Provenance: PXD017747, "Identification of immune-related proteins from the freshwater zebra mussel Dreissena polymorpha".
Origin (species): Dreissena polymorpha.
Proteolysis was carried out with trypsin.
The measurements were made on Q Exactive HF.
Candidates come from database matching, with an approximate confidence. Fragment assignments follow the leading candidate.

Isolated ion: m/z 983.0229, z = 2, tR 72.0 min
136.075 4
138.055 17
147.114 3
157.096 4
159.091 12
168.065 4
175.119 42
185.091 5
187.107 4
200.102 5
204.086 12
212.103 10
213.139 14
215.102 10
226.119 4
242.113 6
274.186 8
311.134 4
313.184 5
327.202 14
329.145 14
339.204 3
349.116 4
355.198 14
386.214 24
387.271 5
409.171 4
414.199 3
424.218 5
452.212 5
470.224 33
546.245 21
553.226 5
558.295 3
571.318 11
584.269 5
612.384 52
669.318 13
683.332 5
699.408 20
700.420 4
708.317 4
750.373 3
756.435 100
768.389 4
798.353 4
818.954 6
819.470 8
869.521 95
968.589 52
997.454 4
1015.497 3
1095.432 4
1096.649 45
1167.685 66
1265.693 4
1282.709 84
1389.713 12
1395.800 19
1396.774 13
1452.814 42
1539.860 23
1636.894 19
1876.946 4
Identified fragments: y1 = 175.119, y2 = 274.186, y3 = 387.271, y5 = 612.384, y6 = 699.408, y7 = 756.435, y8 = 869.521, y9 = 968.589, y10 = 1096.649, y11 = 1167.685, y12 = 1282.709, y13 = 1395.800, y14 = 1452.814, y15 = 1539.860, y16 = 1636.894, y16++ = 818.954, b2 = 215.102, b3 = 329.145, b7 = 683.332, b8 = 798.353, b10 = 997.454, y12-NH3 = 1265.693, b3-H2O = 311.134, b4-NH3 = 409.171, b6-NH3 = 553.226, a2 = 187.107, int(PS-CO) = 157.096, int(PS) = 185.091, int(AQ) = 200.102, int(NP) = 212.103, int(PQ) = 226.119, int(PSG) = 242.113, int(PQL) = 339.204, int(PSGL) = 355.198, int(DAQV) = 414.199, int(PSGLD) = 470.224
Potential peptides: {"VDNPSGLDAQVLGSPQLVR": "99%"}
Elemental formula: C84H141N25O29; Explained intensity: 78%; Cleavages seen: 16 of 18; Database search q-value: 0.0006; Protein: Uncharacterized protein (DPMN_186670, A0A9D4DQ24); Position in protein: 25-43; Taxon: Dreissena polymorpha; Order not fixed by the main ion series: V1-D2, P15-Q16